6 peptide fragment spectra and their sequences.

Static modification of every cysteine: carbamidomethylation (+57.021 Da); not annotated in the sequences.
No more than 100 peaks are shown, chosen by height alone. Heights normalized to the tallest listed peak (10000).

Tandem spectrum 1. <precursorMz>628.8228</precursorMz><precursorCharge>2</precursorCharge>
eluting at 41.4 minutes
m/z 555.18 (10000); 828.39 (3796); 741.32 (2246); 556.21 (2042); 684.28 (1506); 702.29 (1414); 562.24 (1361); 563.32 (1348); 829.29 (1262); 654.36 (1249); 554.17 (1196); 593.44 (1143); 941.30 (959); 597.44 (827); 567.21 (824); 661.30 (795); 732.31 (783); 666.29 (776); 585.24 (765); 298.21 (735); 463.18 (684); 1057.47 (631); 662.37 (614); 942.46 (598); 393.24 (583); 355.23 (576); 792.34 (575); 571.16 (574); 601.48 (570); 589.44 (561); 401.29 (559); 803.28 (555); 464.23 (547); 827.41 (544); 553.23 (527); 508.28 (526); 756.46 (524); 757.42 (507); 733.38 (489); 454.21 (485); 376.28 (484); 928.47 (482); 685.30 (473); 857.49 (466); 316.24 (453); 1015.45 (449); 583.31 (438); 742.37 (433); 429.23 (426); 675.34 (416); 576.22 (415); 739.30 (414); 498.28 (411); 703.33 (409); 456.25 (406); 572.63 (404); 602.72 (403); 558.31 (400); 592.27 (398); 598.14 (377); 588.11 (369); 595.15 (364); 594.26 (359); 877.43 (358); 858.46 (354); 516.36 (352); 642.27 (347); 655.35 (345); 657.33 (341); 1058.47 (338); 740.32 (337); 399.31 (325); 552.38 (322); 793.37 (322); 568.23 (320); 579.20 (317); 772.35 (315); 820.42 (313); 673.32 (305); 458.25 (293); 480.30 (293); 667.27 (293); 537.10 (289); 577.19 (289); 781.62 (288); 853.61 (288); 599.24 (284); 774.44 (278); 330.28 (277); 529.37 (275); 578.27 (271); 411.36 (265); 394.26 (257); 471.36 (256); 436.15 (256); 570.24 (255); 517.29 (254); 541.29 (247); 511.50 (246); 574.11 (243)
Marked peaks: {"458.25": "y4", "555.18": "y5 +P", "654.36": "y6 +V", "741.32": "y7 +S", "828.39": "y8 +S", "941.30": "y9 +I", "429.23": "b4", "702.29": "b7 +SSV", "498.28": "b5-H2O", "585.24": "b6-H2O", "684.28": "b7-H2O", "556.21": "y5 isotope", "655.35": "y6 isotope", "685.30": "b7-H2O isotope", "703.33": "b7 isotope", "742.37": "y7 isotope", "829.29": "y8 isotope", "942.46": "y9 isotope"}
Candidate sequences:
1) VSEISSVPASDR(+10.01)	firm
Precursor error: +2.1 ppm
Protein: Sacsin (SACS, Q9NZJ4)
Species: Homo sapiens

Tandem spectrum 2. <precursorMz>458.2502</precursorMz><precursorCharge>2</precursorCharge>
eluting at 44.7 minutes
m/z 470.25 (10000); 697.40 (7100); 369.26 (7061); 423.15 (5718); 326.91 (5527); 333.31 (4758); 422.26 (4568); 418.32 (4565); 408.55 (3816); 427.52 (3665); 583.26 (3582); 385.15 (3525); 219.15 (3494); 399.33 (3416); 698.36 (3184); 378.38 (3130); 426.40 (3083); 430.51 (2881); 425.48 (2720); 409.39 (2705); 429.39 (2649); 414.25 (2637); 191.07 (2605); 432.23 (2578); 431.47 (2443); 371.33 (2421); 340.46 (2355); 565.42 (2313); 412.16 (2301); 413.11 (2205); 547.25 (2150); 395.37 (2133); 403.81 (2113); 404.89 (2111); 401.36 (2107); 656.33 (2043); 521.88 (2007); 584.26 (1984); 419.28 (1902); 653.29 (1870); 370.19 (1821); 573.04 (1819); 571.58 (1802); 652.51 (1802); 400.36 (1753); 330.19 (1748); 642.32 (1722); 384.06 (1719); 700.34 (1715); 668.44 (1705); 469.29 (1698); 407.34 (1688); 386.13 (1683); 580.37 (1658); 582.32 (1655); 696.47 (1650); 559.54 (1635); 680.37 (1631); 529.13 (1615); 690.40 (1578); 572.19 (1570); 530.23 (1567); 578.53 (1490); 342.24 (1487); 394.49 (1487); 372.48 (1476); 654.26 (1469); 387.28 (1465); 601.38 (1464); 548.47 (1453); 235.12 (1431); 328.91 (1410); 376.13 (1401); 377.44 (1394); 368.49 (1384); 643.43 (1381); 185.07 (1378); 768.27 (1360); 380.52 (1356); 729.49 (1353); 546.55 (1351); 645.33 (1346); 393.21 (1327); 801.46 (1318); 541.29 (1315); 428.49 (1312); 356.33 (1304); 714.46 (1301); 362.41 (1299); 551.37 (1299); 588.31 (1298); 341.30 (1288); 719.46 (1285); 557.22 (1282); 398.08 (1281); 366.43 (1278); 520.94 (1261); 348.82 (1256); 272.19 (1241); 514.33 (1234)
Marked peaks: {"185.07": "y1 +R(+10.01)", "272.19": "y2 +S", "369.26": "y3 +P", "470.25": "y4 +T", "583.26": "y5 +L", "697.40": "y6 +N", "219.15": "b2 +FA", "333.31": "b3 +N", "547.25": "b5 +LT", "191.07": "a2", "370.19": "y3 isotope", "698.36": "y6 isotope"}
Candidate sequences:
1) FANLTPSR(+10.01)	firm
Precursor error: +1.0 ppm
Protein: Protein transport protein Sec16A (SEC16A, O15027)
Species: Homo sapiens

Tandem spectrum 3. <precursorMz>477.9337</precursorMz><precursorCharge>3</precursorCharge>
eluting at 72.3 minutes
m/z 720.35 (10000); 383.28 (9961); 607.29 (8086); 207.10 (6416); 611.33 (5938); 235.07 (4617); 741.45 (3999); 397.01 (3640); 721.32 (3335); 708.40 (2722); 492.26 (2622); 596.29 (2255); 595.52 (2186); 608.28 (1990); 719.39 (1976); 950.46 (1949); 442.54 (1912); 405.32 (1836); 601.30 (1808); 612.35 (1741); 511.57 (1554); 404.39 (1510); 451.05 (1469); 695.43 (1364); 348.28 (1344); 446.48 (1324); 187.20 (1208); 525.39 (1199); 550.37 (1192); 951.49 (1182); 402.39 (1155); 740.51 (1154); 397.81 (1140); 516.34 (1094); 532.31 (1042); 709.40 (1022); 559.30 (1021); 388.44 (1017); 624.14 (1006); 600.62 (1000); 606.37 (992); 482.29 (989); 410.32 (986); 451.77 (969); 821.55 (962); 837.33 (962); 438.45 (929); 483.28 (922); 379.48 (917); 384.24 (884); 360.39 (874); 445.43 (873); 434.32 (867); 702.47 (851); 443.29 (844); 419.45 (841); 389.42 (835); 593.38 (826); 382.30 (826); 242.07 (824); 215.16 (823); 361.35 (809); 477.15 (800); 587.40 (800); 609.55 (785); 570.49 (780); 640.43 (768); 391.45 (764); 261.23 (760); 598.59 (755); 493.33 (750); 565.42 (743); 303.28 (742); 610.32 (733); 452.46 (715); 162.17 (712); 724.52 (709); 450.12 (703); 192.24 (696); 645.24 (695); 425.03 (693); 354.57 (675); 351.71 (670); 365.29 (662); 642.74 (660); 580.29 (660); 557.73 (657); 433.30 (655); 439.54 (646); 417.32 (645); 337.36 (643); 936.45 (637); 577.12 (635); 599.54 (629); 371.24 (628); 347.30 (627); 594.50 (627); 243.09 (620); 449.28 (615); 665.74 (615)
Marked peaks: {"383.28": "y3 +PTR(+10.01)", "192.24": "y3 2+", "482.29": "y4 +V", "611.33": "y5 +E", "724.52": "y6 +I", "419.45": "y7 2+ +I", "708.40": "b6", "821.55": "b7 +I", "950.46": "b8 +E", "525.39": "b9 2+ +V", "365.29": "y3-H2O", "593.38": "y5-H2O", "402.39": "b7-H2O 2+", "384.24": "y3 isotope", "612.35": "y5 isotope", "709.40": "b6 isotope", "951.49": "b8 isotope"}
Candidate sequences:
1) LQTHDIIEVPTR(+10.01)	firm
Precursor error: +2.5 ppm
Protein: WASH complex subunit 5 (WASHC5, Q12768)
Species: Homo sapiens

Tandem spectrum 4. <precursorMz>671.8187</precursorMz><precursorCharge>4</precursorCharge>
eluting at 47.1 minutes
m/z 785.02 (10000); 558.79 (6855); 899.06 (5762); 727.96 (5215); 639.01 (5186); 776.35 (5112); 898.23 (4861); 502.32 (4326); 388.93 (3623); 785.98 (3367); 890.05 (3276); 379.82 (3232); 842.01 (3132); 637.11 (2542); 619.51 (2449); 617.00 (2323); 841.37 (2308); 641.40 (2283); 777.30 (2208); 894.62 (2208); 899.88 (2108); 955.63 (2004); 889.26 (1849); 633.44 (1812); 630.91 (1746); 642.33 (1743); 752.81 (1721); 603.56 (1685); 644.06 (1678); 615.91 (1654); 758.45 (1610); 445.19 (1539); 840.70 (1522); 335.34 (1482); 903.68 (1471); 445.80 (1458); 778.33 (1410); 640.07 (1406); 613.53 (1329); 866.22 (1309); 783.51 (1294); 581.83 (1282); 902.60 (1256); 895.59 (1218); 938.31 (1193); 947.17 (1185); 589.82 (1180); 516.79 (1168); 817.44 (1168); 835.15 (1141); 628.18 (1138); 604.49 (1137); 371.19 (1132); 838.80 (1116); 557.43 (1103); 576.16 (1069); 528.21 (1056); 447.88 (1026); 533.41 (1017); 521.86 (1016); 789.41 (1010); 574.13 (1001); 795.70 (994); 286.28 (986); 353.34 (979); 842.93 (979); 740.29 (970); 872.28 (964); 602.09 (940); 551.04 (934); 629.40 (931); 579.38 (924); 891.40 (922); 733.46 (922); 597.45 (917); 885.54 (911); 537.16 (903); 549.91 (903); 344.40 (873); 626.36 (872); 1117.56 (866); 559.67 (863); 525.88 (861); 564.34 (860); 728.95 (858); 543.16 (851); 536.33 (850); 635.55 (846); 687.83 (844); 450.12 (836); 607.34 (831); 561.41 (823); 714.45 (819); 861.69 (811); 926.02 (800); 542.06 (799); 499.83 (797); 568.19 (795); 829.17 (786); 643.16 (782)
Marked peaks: {"528.21": "y4", "727.96": "y12 2+", "785.02": "y13 2+ +N", "841.37": "y14 2+ +L", "898.23": "y15 2+ +N", "776.35": "b7", "889.26": "b8 +I", "445.19": "b8 2+", "502.32": "b9 2+ +N", "558.79": "b10 2+ +L", "615.91": "b11 2+ +N", "829.17": "b15 2+", "388.93": "b3 or b7 2+", "777.30": "b7 isotope"}
Candidate sequences:
1) HHNQSTAINLNNPESQSM(+15.99)HLETR(+10.01)	firm
Precursor error: +2.3 ppm
Protein: Eukaryotic translation initiation factor 3 subunit A (EIF3A, Q14152)
Species: Homo sapiens

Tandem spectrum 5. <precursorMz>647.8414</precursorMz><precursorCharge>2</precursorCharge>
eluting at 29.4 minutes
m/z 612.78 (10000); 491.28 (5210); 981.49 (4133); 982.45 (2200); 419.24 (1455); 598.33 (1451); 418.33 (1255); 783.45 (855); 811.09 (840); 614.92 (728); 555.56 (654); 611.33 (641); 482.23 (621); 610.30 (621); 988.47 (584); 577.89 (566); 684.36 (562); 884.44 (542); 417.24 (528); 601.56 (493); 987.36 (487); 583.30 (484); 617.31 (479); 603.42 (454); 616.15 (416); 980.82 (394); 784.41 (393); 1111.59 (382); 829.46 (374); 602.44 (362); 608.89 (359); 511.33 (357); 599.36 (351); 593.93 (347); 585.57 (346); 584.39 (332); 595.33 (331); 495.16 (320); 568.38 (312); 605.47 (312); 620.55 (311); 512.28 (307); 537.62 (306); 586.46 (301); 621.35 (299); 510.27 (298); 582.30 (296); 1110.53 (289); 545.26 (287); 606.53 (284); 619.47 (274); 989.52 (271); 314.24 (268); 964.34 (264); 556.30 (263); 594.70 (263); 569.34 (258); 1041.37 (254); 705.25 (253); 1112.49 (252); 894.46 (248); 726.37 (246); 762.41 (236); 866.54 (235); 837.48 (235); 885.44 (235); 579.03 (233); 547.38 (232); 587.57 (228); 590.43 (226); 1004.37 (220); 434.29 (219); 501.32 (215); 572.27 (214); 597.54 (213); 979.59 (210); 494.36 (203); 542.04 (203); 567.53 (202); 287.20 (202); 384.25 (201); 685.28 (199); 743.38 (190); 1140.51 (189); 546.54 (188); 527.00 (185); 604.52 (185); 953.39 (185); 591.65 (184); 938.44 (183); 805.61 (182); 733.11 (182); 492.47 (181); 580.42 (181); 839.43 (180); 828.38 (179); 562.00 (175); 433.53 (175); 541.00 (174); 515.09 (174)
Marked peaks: {"511.33": "y5", "598.33": "y6 +S", "726.37": "y7 +Q", "783.45": "y8 +G", "884.44": "y9 +T", "981.49": "y10 +P", "491.28": "y10 2+", "1110.53": "y11 +E", "612.78": "y12 2+ +L", "314.24": "b3 +ALE", "1041.37": "b11", "866.54": "y9-H2O", "599.36": "y6 isotope", "885.44": "y9 isotope", "982.45": "y10 isotope"}
Candidate sequences:
1) ALEPTGQSGEAVK(+8.01)	firm
Precursor error: +2.0 ppm
Protein: Negative elongation factor B (NELFB, Q8WX92)
Species: Homo sapiens

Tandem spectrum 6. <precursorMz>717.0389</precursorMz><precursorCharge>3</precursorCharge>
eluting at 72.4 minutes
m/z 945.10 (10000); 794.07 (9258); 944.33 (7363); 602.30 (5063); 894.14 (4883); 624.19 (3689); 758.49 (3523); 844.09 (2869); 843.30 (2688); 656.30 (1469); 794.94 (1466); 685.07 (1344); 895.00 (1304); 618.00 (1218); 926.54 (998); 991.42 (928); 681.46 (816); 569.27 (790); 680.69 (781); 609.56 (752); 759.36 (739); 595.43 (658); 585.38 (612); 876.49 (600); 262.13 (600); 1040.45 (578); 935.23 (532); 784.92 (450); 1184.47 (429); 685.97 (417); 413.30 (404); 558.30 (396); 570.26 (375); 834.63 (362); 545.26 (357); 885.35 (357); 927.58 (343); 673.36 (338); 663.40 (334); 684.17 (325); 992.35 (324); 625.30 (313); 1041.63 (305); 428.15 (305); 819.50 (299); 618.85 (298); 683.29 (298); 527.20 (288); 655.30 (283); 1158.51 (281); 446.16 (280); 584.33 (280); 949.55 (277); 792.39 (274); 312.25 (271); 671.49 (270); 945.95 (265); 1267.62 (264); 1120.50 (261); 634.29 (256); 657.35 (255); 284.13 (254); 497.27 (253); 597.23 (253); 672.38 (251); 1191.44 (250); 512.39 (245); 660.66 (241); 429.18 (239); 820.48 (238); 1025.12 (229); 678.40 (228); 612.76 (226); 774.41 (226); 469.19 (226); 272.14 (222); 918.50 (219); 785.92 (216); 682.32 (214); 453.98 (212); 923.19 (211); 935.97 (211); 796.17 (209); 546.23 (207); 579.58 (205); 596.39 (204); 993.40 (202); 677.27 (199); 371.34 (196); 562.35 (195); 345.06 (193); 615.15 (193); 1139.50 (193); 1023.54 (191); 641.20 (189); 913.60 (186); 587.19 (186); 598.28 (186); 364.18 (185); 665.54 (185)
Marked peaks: {"595.43": "y6", "926.54": "y9 +SED", "1040.45": "y10 +N", "1267.62": "y12 +QV", "685.07": "y13 2+ +T", "758.49": "y14 2+ +F", "794.07": "y15 2+ +A", "843.30": "y16 2+ +V", "894.14": "y17 2+ +T", "944.33": "y18 2+ +T", "262.13": "b2 +TC", "656.30": "b12 2+", "844.09": "b15 2+ +EDK(+4.03)", "624.19": "y18-H2O 3+", "545.26": "b5-H2O", "991.42": "b19-H2O 2+ or b19-NH3 2+", "596.39": "y6 isotope", "927.58": "y9 isotope", "1041.63": "y10 isotope"}
Candidate sequences:
1) TCTTVAFTQVNSEDK(+4.03)GALAK(+4.03)	firm
Precursor error: -1.1 ppm
Protein: Large ribosomal subunit protein eL8 (RPL7A, P62424)
Species: Homo sapiens

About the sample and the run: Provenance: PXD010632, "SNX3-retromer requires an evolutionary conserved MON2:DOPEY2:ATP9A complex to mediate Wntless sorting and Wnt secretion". Origin (species): Homo sapiens. The study identifies interaction partners of the retromer-associated sorting nexin SNX3 in human cells to understand how SNX3-retromer sorts the Wnt chaperone Wntless. GFP, GFP-SNX3 and GFP-SNX12 expressing RPE-1 cells were SILAC-labelled, immunoisolated with GFP traps, pooled and analysed together in one multiplexed LC-MS/MS dataset. The sample: strain: RPE-1; material: cell lysate; extract: GFP nanotrap immunoprecipitation; silac channels: GFP (light), GFP-SNX3 (medium), GFP-SNX12 (heavy). The digesting enzyme was trypsin. The fragmentation method was CID, and the measurements were made on LTQ Orbitrap Velos. Fragment tolerance: 0.5 m/z.